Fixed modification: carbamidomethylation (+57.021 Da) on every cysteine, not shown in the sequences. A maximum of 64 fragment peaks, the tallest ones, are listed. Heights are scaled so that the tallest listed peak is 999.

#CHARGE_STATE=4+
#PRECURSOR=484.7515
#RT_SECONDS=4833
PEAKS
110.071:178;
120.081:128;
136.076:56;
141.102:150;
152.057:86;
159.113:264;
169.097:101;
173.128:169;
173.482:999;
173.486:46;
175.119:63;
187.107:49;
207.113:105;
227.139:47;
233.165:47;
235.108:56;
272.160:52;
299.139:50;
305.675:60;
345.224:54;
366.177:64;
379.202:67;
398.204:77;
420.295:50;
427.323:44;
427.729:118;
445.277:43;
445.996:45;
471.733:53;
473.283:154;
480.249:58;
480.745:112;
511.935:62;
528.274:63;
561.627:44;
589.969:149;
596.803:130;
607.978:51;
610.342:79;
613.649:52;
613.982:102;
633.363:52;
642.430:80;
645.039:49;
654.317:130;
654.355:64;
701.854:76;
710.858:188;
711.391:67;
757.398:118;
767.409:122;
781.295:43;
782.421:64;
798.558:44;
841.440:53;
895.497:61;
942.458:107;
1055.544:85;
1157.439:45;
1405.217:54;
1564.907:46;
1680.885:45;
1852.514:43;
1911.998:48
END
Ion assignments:
710.858 y12^2
110.071 H immonium
473.283 y4
141.102 a2
589.969 y15^3
596.803 y10^2
654.317 y11^2
120.081 F immonium
942.458 y8
207.113 internal SF-CO
613.982 y16^3 isotope
169.097 b2
1055.544 y9
610.342 y5
398.204 y10^3
701.854 y12-H2O^2
711.391 y6
366.177 internal LDH
782.421 y7
528.274 y9^2
175.119 y1
511.935 y13^3
305.675 y5^2
480.249 precursor-H2O^4
235.108 internal SF
345.224 y3
471.733 y8^2
613.649 y16^3
Assignment: PASFILDHLCATHQVAR (secure, 99%)
Molecular formula: C85H134N26O24S | Calculated mass: 1934.9785 Da | Share of listed intensity explained: 44% | Bond coverage: 14 of 16 | From protein: Phosphoglycolate phosphatase (CHLRE_10g438100v5, A8IG47) | Protein's organism: Chlamydomonas reinhardtii

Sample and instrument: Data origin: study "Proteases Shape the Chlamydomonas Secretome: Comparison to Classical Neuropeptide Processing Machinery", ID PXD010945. The sample originates from Chlamydomonas reinhardtii. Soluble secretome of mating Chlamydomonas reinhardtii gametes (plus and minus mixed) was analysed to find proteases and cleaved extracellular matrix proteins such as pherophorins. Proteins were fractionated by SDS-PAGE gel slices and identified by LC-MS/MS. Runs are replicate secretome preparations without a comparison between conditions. Conditions of this sample: material: soluble secretome of mating gametes; extract: SDS-PAGE gel slice, tryptic digest. The proteins were cleaved with trypsin. The mass spectrometer used was Orbitrap Fusion, with HCD as the fragmentation method.